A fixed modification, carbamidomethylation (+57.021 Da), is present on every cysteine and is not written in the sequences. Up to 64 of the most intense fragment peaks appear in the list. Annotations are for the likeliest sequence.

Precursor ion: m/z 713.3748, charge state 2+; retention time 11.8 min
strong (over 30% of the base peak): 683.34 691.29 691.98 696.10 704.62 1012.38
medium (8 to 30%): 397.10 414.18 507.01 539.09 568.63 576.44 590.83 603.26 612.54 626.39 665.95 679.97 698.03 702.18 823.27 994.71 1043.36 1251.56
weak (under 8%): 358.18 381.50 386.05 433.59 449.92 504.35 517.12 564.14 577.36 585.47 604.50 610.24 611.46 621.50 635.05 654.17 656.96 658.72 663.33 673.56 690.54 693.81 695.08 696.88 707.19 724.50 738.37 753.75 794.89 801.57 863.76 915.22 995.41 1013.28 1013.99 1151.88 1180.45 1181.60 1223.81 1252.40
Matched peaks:
m/z 603.26: y5
m/z 702.18: y6
m/z 1012.38: y9
m/z 507.01: y9(2+)
m/z 414.18: b4
m/z 823.27: b8
m/z 1043.36: b10
m/z 1180.45: b11
m/z 590.83: b11(2+)
m/z 1251.56: b12
m/z 626.39: b12(2+)
m/z 995.41: y9-NH3
m/z 397.10: b4-NH3
m/z 707.19: b7-NH3
m/z 386.05: a4
m/z 704.62: parent-H2O(2+)
m/z 1013.28: y9 isotope
m/z 1252.40: b12 isotope
Suggested sequence: TGVRPNVVGM[+31.9898]HAR
Confidence: 0.90
Also possible: none
PTMs: dioxidation on M10
Calculated mass: 1424.7307 Da
Explained intensity: 44%
Cleavages seen: 6 of 12
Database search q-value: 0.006
Source protein: Aldehyde-alcohol dehydrogenase (C8U37_1337, A0A2T5I843)
Taxon: Trichococcus patagoniensis
Neutral mass: 1424.735 Da
Residues the ladder does not order: T1-R4, P5-V7, G9-M10

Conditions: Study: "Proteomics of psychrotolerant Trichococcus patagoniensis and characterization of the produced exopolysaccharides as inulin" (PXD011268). The sample material stems from Trichococcus patagoniensis. Sample conditions: strain: DSM 18806T; material: cells; treatment: growth at 30 °C; extract: French press lysate, in-gel tryptic digest; fraction: gel slice a. Digestion enzyme: trypsin. The spectra come from LTQ Orbitrap, and fragmentation was by CID. Expect fragment mass errors of up to 0.5 m/z.